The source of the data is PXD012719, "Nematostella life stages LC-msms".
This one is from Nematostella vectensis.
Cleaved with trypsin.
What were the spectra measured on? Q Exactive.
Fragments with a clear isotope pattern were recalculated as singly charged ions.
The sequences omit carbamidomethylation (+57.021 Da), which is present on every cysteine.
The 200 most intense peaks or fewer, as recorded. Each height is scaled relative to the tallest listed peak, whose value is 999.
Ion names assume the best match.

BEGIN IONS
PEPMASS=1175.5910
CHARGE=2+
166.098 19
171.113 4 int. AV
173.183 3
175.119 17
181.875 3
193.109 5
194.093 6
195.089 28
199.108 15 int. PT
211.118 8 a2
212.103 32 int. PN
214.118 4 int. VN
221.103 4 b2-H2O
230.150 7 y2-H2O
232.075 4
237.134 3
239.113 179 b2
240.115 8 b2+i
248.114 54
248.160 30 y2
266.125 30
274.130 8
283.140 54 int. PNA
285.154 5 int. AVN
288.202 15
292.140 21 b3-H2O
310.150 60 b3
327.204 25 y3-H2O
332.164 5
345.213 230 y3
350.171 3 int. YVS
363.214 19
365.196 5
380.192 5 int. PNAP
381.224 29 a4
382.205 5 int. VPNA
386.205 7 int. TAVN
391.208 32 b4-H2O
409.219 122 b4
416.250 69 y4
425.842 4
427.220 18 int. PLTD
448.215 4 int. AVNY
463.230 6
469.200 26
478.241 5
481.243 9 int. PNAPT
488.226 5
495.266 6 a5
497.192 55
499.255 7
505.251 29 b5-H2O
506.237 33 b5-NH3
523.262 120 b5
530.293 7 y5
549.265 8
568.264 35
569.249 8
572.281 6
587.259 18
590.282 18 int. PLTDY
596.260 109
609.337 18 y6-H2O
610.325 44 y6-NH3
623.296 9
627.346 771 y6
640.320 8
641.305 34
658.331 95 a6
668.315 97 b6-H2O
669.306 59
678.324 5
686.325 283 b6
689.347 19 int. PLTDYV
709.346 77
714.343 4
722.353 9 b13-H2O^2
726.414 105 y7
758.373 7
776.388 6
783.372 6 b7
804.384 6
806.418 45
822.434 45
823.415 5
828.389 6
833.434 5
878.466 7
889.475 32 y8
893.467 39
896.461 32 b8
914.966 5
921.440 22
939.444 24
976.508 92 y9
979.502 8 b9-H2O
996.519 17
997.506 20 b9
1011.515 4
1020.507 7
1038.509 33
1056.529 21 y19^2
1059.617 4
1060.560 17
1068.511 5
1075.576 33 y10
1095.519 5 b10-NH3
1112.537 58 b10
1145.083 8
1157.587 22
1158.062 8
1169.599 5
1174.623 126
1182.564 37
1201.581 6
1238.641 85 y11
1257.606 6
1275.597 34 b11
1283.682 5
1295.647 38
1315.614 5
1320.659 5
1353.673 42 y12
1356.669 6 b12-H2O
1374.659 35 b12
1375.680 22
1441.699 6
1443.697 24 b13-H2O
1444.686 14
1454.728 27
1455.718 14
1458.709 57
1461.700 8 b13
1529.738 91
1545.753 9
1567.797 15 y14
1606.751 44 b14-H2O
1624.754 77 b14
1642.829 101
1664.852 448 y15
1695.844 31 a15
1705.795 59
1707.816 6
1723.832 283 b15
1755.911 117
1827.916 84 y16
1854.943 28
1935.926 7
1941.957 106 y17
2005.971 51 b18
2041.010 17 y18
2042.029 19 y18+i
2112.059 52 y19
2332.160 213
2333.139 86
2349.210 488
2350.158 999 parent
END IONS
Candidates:
  HTAVNYPLTDYVSYVPNAPTK [99%]
Elemental formula: C108H160N26O33
Calculated mass: 2349.1641 Da
Explained intensity: 67%
Bond coverage: 18 of 20
Protein match: Lipoxygenase domain-containing protein (NEMVEDRAFT_v1g233852, A8DV88)
Location: 156-176
Taxon: Nematostella vectensis